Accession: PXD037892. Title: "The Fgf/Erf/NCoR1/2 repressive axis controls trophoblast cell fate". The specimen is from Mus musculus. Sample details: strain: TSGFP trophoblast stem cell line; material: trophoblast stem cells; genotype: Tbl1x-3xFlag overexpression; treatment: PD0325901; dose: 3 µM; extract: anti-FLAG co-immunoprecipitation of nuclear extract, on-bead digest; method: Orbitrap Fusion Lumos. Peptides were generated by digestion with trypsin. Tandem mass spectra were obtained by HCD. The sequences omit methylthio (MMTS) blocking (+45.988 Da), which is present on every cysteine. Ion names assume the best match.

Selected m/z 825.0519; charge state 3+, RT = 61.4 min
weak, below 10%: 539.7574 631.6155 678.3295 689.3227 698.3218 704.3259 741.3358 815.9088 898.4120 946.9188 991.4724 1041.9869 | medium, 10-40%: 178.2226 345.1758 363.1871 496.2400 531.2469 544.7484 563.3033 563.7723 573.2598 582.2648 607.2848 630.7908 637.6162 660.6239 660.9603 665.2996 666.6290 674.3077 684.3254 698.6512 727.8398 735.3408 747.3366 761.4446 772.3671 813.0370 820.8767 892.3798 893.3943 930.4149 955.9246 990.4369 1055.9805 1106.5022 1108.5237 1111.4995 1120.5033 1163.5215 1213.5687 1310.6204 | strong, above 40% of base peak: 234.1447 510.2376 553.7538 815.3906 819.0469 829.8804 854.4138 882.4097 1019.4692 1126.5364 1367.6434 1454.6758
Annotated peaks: y2 +SK at 234.14, y3 +E at 363.19, y5 +SL at 563.30, y6 +D at 678.33, y7 +H at 815.39, y8 +D at 930.41, y10 +PV at 1126.54, y10++ at 563.77, y11 +S at 1213.57, y12 +P at 1310.62, y13 +G at 1367.64, y13++ at 684.33, y14 +S at 1454.68, y14++ at 727.84, b5 at 607.28, b6 +Q at 735.34, b7 +F at 882.41, b8 +H at 1019.47, b8++ at 510.24, b9 +S at 1106.50, b9++ at 553.75, b10 +G at 1163.52, b10++ at 582.26, b11++ +P at 630.79, b12++ +S at 674.31, b14++ +PV at 772.37, b15++ +D at 829.88, b16++ +H at 898.41, b17++ +D at 955.92, b19++ +SL at 1055.98, b20++ +E at 1120.50, y3-H2O at 345.18, y10-H2O at 1108.52, b9-H2O++ at 544.75, b10-H2O++ at 573.26, b12-H2O++ at 665.30, b15-H2O++ at 820.88, b17-H2O++ at 946.92, b18-H2O++ at 990.44, b20-H2O++ at 1111.50, a7 at 854.41, a8 at 991.47, prec-H2O+++ at 819.05, int(PSPVD) at 496.24
Suggested sequence: RTGYEQFHSGPSPVDHDSLESK
Assignment confidence: 99%
Formula: C106H157N31O38
Precursor error: +1.3 ppm
Explained intensity: 83%
Bonds covered: 14 of 21
Taxon: Mus musculus